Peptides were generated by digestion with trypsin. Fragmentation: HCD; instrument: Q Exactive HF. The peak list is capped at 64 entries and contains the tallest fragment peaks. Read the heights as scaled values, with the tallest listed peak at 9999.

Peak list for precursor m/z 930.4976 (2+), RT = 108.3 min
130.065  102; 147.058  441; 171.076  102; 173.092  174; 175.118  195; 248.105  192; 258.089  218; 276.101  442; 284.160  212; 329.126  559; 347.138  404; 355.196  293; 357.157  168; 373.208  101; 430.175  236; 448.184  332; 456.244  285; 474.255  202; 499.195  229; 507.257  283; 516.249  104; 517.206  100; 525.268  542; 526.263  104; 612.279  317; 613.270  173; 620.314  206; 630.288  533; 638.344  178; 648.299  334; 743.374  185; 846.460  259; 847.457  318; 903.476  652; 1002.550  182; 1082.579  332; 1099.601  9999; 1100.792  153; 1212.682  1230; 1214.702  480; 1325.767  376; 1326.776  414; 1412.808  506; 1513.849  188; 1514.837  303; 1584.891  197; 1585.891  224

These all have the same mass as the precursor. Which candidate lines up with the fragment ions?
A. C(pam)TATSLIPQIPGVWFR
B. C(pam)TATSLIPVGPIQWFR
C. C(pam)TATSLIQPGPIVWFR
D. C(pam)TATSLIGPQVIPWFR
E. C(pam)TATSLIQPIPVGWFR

B, that is, C(pam)TATSLIPVGPIQWFR.

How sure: 0.99
Explained peaks: 147.058 is a1, 173.092 is int(TA), 175.118 is y1, 248.105 is a2, 258.089 is b2-H2O, 276.101 is b2, 329.126 is b3-H2O, 347.138 is b3, 373.208 is int(ATSL), 430.175 is b4-H2O, 448.184 is b4, 517.206 is b5-H2O, 630.288 is b6-H2O, 648.299 is b6, 743.374 is b7-H2O, 846.460 is y6, 903.476 is y7, 1002.550 is y8, 1082.579 is y9-NH3, 1099.601 is y9, 1212.682 is y10, 1325.767 is y11, 1326.776 is y11 13C, 1412.808 is y12, 1513.849 is y13, 1584.891 is y14, 1585.891 is y14 13C